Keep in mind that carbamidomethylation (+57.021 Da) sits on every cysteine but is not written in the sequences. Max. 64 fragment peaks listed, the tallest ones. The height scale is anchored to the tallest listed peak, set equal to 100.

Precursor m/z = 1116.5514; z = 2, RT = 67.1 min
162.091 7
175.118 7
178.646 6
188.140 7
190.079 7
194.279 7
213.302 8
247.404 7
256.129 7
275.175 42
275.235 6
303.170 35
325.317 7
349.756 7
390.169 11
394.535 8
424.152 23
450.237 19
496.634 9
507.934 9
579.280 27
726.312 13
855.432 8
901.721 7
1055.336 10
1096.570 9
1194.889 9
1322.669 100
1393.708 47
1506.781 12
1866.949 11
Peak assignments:
a1 162.091
y1 175.118
a2 275.175
b2 303.170
int. EM[+15.9949]I 390.169
int. FEM[+15.9949] 424.152
b3 450.237
b4 579.280
b5 726.312
y6 855.432
y8 1096.570
y10 1322.669
y11 1393.708
y12 1506.781
Assignment: [+26.0157]-YLFEM[+15.9949]IAPEIQQYFIER (prob. 90%)
Mods: an acetaldehyde adduct on the N-terminus and oxidation on M5
Monoisotopic mass: 2231.0973 Da
Explained intensity: 73%
Backbone bonds with an ion: 9 of 16
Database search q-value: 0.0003
Neutral mass: 2231.088 Da

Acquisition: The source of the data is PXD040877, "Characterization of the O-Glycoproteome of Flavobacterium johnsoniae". Source species: Flavobacterium johnsoniae UW101. Conditions of this sample: strain: UW101; extract: SDS-PAGE gel bands, trypsin digest. Proteolysis was carried out with trypsin. Mass spectrometer: Orbitrap Fusion Lumos.